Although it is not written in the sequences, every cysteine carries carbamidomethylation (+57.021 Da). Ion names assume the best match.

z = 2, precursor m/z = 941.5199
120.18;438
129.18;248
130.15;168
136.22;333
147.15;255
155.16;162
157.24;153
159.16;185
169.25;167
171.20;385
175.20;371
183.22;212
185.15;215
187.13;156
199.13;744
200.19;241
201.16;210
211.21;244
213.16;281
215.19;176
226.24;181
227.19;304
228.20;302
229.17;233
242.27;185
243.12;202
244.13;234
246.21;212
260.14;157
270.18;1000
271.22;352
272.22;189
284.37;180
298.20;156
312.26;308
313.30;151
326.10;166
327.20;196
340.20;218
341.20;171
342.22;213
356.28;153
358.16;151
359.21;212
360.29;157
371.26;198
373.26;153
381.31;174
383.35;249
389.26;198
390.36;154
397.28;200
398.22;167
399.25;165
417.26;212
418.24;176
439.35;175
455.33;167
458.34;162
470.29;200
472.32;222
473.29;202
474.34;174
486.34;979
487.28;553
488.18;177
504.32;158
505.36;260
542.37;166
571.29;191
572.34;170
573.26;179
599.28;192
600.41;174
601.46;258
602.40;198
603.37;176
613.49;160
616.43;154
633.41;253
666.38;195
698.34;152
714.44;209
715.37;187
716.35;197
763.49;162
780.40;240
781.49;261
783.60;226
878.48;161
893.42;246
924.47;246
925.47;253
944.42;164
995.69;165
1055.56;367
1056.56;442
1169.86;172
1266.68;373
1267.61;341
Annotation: y1 +K (147.15), y2 +V (246.21), y3 +I (359.21), y4 +I (472.32), y5 +E (601.46), y6 +P (698.34), y9 +GIG (925.47), y13^2 (633.41), b5 (486.34), y1-18 (129.18), y4-17 (455.33), b2-18 (183.22), b6-18 (599.28), a3 (244.13), a5 (458.34)
Rank 1: TVAITMGDPAGIGPEIIVK [90%]
PTMs: none | Elemental formula: C84H144N20O26S | Calculated mass: 1881.0281 Da | Matched intensity: 17% | Backbone bonds with an ion: 9 of 18 | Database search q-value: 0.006 | Measured neutral mass: 1881.025 Da

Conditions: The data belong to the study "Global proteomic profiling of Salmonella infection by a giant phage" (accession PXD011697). Source species: Salmonella phage SPN3US. Experimental condition: material: cells; medium: M9CA medium with glucose. Digest: trypsin. Data were collected on Orbitrap Fusion Lumos. Fragment masses are of low resolution, good to about 0.5 m/z.